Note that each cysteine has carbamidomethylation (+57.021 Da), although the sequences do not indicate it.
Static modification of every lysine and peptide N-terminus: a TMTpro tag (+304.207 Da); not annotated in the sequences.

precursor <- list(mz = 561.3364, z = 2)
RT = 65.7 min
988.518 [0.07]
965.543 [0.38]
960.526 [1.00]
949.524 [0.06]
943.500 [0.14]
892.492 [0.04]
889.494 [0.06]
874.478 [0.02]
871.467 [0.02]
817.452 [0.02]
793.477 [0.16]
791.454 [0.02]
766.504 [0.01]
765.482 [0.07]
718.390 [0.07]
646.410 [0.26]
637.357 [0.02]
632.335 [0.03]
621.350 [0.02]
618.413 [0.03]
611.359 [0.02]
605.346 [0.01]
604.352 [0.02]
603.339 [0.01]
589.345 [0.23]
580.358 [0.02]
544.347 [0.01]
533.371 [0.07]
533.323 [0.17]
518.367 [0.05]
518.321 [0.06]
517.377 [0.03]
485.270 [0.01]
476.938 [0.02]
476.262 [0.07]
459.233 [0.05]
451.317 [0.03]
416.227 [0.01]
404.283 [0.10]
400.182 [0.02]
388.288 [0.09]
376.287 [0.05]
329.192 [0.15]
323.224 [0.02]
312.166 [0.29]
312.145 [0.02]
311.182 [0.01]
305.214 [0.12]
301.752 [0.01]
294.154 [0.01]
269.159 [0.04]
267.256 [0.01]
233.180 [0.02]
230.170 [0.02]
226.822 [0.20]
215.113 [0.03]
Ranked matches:
#1 VELFPGR (confidence 0.95)
Modifications: only the fixed ones | Precursor mass error: +1.5 ppm | Intensity explained: 40% | Backbone bonds with an ion: 4 of 6 | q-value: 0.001 | Measured neutral mass: 1120.658 Da | Order taken from the database: P5-R7
Fragment assignments: {"y3+": 329.19, "y4+": 476.26, "y5+": 589.35, "y6+": 718.39, "b1+": 404.28, "b2+": 533.32, "b3+": 646.41, "b4+": 793.48, "y2-NH3+": 215.11, "y3-H2O+": 311.18, "y3-NH3+": 312.17, "y4-NH3+": 459.23, "a1+": 376.29, "a3+": 618.41, "a4+": 765.48, "cleaved tag": 305.21}

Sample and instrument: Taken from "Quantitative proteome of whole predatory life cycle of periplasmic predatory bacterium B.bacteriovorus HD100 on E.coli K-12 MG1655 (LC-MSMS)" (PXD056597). Sample species: Bdellovibrio bacteriovorus HD100. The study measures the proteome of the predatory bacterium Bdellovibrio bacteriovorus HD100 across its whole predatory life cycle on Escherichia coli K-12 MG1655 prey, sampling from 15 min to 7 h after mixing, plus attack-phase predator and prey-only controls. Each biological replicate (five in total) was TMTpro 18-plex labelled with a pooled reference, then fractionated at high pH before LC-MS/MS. The proteins were cleaved with trypsin. MS used: Orbitrap Fusion Lumos.